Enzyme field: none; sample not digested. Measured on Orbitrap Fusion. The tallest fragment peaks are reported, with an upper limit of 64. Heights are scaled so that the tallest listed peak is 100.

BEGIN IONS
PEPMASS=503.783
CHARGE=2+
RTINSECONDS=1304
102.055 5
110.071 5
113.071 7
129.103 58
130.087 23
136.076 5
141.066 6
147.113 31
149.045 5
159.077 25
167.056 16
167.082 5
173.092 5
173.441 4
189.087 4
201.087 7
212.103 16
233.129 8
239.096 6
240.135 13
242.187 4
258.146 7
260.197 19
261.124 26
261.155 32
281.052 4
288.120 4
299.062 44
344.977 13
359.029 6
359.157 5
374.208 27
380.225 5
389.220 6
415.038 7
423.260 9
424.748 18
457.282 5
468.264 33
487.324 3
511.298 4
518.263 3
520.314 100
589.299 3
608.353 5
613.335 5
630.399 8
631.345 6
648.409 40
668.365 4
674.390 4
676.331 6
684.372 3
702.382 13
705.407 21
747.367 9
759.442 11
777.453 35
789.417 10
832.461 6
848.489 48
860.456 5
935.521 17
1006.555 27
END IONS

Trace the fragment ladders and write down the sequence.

Precursor m/z 503.783, charge 2+, neutral mass 1005.551 Da.

Stepping through the y ions from the C-terminus, beginning from water plus a proton (19.018):
y1 147.113: +128.095 = K
y2 260.197: +113.084 = L/I
y3 423.260: +163.063 = Y
y4 520.314: +97.054 = P
y5 648.409: +128.095 = K
y6 777.453: +129.044 = E
y7 848.489: +71.036 = A
y8 935.521: +87.032 = S
Step from the final y ion to the whole peptide (MH+): 71.04 = A

The b ions, taken from the N-terminus, build up from a proton (1.007):
b2 159.077: +158.070 = tentatively A + S, or G + T, order unknown
b4 359.157: +200.080 = tentatively A + E, or C + P, order unknown
b(n) 747.367: +388.210 = a gap that this step does not resolve
b(n) 860.456: +113.089 = L/I
From the final b ion to the full peptide (MH+, water subtracted): 128.09 = K

ASAEKPYLK, calculated mass 1005.549 Da, is the peptide that was matched. The ladders do not distinguish L from I.

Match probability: 99%
Peak labels:
y1+ 147.11
y2+ 260.20
y3+ 423.26
y4+ 520.31
y5+ 648.41
y6+ 777.45
y7+ 848.49
y7++ 424.75
y8+ 935.52
y8++ 468.26
b2+ 159.08
b4+ 359.16
b7+ 747.37
b8+ 860.46
y1-H2O+ 129.10
y1-NH3+ 130.09
y2-H2O+ 242.19
y6-H2O+ 759.44
y6-H2O++ 380.23
b2-H2O+ 141.07
b3-H2O+ 212.10
a8+ 832.46
prec+ 1006.56
internal-AE-CO 173.09
internal-AE 201.09
internal-PY-CO 233.13
internal-EK-H2O 240.14
internal-EK 258.15
internal-PY 261.12
internal-SAE 288.12
internal-PYL 374.21
internal-KPY 389.22
internal-EKPY 518.26
Imm-E 102.06
Imm-Y 136.08